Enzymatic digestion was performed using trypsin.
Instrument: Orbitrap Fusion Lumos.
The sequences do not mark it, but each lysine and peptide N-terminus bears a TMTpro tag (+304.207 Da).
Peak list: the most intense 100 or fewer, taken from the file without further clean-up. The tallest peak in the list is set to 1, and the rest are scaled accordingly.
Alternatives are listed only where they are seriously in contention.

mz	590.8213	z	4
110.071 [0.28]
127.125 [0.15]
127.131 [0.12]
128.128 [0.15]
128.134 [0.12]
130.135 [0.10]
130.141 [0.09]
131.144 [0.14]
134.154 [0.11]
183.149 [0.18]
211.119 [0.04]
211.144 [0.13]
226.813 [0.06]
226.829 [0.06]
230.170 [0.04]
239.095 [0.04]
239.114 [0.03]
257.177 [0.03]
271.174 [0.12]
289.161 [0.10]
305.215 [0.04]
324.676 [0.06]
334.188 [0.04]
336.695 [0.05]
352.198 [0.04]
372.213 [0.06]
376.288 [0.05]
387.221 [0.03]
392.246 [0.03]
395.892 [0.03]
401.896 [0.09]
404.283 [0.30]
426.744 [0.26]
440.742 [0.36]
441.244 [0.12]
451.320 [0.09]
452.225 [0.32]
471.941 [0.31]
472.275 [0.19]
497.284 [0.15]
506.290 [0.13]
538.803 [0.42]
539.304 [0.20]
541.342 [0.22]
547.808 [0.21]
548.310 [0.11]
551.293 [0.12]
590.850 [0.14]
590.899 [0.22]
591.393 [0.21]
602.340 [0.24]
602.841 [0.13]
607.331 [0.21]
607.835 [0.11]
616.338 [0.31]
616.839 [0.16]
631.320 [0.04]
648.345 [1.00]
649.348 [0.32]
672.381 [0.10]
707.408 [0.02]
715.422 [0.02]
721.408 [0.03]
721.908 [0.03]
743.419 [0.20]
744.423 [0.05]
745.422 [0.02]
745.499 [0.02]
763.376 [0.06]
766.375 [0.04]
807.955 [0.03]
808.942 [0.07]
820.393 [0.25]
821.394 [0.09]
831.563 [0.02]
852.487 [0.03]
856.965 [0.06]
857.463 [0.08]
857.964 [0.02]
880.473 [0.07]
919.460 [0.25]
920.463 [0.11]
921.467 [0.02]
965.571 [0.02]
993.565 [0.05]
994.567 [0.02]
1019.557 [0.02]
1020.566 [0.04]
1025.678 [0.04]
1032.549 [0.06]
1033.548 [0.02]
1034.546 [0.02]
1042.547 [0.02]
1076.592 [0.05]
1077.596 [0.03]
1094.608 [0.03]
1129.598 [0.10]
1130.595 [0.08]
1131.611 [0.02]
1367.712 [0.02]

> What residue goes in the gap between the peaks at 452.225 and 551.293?
Subtraction gives 99.068, which matches the residue mass of valine (V) (99.068).

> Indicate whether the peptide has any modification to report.
Negative.

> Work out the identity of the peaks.
289.161,y3 +GGR
452.225,y4 +Y
551.293,y5 +V
648.345,y6 +P
324.676,y6^2
763.376,y7 +D
820.393,y8 +G
919.460,y9 +V
1032.549,y10 +L
1129.598,y11 +P
1367.712,y13 +TH
404.283,b1 +V
541.342,b2 +H
271.174,b2^2
672.381,b3 +M
336.695,b3^2
743.419,b4 +A
372.213,b4^2
880.473,b5 +H
440.742,b5^2
993.565,b6 +I
497.284,b6^2
1094.608,b7 +T
547.808,b7^2
616.338,b8^2 +H
721.408,b10^2 +PL
856.965,b13^2 +VGD
631.320,y6-17
1076.592,b7-18
538.803,b7-18^2
607.331,b8-18^2
376.288,a1
715.422,a4
852.487,a5
965.571,a6
183.149,PL-28 internal
211.119,TH-28 internal
211.144,PL internal
239.114,TH internal
334.188,HIT-18 internal
352.198,HIT internal
110.071,H immonium
305.215,cleaved tag
127.125,reporter
127.131,reporter
128.128,reporter
128.134,reporter
130.135,reporter
130.141,reporter
131.144,reporter
134.154,reporter
441.244,b5^2 iso1
539.304,b7-18^2 iso1
548.310,b7^2 iso1
607.835,b8-18^2 iso1
616.839,b8^2 iso1
649.348,y6 iso1
721.908,b10^2 iso1
744.423,b4 iso1
745.422,b4 iso2
821.394,y8 iso1
857.463,b13^2 iso1
857.964,b13^2 iso2
920.463,y9 iso1
921.467,y9 iso2
994.567,b6 iso1
1033.548,y10 iso1
1034.546,y10 iso2
1077.596,b7-18 iso1
1130.595,y11 iso1

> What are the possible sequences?
1) VHMAHITHPLVGDPVYGGR	secure

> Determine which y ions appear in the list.
y3, y4, y5, y6, y7, y8, y9, y10, y11 and y13.